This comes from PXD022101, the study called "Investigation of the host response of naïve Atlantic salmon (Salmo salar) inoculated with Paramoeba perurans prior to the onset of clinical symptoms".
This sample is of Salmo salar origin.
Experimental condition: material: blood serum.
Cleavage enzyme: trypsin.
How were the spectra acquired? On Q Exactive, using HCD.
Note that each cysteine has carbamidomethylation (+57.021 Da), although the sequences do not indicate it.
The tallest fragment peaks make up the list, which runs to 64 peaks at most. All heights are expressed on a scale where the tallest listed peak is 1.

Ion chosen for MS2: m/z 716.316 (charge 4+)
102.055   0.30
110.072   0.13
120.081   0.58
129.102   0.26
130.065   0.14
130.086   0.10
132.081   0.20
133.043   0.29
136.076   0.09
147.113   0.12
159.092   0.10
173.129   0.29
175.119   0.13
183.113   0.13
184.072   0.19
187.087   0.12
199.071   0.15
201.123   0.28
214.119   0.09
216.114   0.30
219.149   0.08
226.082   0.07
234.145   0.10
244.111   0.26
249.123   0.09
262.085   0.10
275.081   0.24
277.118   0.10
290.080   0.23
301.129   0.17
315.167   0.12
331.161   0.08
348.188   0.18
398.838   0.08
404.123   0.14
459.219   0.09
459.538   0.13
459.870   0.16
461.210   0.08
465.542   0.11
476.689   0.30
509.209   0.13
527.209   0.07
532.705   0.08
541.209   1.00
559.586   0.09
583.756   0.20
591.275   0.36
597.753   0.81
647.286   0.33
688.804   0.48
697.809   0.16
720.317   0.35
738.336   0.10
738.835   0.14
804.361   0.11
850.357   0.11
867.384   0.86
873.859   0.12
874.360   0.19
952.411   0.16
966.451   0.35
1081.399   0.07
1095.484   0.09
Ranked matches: {"GSHSHGM[Oxidation]GGQEIVTVNCEVFENENSK": "very high, 99%"}
Formula: C116H180N36O45S2 | Monoisotopic mass: 2861.2345 Da | Explained intensity: 74% | Cleavages seen: 14 of 25 | Protein's organism: Salmo salar | Order not fixed by the main ion series: G1-Q10, V15-N16, N22-E23
Ions assigned: immonium E at 102.055; immonium H at 110.072; immonium F at 120.081; y1-H2O at 129.102; y1-NH3 at 130.086; immonium C(cam) at 133.043; y1 at 147.113; VT-CO internal at 173.129; VT-H2O internal at 183.113; VT internal at 201.123; VN internal at 214.119; y2 at 234.145; FE-CO internal at 249.123; GM[Oxidation]G internal at 262.085; NC internal at 275.081; FE internal at 277.118; CE internal at 290.080; TVN internal at 315.167; y3-NH3 at 331.161; y3 at 348.188; b12 3+ at 398.838; NCE internal at 404.123; y4-H2O at 459.219; b14 3+ at 465.542; b10 2+ at 476.689; b11 2+ at 541.209; y5 at 591.275; b12 2+ at 597.753; b13 2+ at 647.286; b14-H2O 2+ at 688.804; b14 2+ at 697.809; y6 at 720.317; b15-H2O 2+ at 738.336; b15-NH3 2+ at 738.835; b16 2+ at 804.361; y7-NH3 at 850.357; y7 at 867.384; y8 at 966.451; y9 at 1095.484